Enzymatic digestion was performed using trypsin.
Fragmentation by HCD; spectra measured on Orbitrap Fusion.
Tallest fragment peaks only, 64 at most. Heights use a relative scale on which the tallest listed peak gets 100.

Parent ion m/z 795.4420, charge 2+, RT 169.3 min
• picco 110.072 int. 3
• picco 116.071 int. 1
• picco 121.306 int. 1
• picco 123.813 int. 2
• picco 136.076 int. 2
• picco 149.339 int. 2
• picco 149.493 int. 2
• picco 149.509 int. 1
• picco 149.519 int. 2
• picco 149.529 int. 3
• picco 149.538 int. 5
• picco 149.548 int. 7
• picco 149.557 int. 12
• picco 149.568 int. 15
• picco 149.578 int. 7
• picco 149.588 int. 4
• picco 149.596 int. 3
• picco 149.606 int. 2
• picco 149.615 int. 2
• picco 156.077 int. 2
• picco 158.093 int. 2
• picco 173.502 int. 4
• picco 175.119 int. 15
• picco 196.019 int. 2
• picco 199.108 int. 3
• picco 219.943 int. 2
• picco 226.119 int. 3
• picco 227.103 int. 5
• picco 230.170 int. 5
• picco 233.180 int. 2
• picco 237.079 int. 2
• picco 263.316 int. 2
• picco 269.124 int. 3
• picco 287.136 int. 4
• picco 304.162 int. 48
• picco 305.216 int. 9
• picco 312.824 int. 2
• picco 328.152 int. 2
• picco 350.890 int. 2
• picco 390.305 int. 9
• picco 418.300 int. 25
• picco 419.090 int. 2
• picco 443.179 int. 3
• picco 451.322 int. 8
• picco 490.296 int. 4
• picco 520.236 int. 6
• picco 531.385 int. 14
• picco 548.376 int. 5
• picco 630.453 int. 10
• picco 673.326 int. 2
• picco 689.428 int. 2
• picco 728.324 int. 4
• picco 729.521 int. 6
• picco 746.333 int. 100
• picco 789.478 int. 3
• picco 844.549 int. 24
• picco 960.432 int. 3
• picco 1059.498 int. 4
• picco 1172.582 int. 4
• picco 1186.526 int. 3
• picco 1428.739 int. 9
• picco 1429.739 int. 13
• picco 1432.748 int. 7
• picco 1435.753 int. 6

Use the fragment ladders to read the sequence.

Precursor m/z = 795.4420, charge = 2+, neutral mass = 1588.869 Da.

y series, read from the C-terminus, starting from water plus a proton (19.018):
y1 175.119: +156.101 = R
y2 304.162: +129.043 = E
y4 520.236: +216.074 = a gap (could be D + T, or E + S, in either order)
y6 746.333: +226.097 = a gap (could be E + P, in either order)
y8 960.432: +214.099 = a gap (could be D + V, in either order)
y9 1059.498: +99.066 = V
y10 1172.582: +113.084 = L/I
Between the last y ion and the whole peptide (MH+): 417.29 = L/I with the terminal +304.21

In the b series, reading runs from the N-terminus and begins at a proton (1.007):
b1 418.300: +417.293 = L/I with the terminal +304.21
b2 531.385: +113.085 = L/I
b3 630.453: +99.068 = V
b4 729.521: +99.068 = V
b5 844.549: +115.028 = D

These steps get as far as (+304.21)-LLVVD[226.097][216.074]ER, leaving the gaps open. Read L as L or I.

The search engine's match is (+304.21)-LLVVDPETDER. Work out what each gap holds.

- PE: calculated 226.095, observed 226.097
- TD: calculated 216.075, observed 216.074
The peptide's calculated mass is 1588.863 Da.

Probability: 99%
Fragment ions:
| m/z | ion |
|---|---|
| 175.119 | y(1) |
| 304.162 | y(2) |
| 520.236 | y(4) |
| 746.333 | y(6) |
| 960.432 | y(8) |
| 1059.498 | y(9) |
| 1172.582 | y(10) |
| 418.300 | b(1) |
| 531.385 | b(2) |
| 630.453 | b(3) |
| 729.521 | b(4) |
| 844.549 | b(5) |
| 158.093 | y(1)-17 |
| 287.136 | y(2)-17 |
| 728.324 | y(6)-18 |
| 390.305 | a(1) |
| 199.108 | int(PE-28) |
| 227.103 | int(PE) |
| 328.152 | int(PET) |
| 443.179 | int(DPET) |
| 305.216 | intact tag |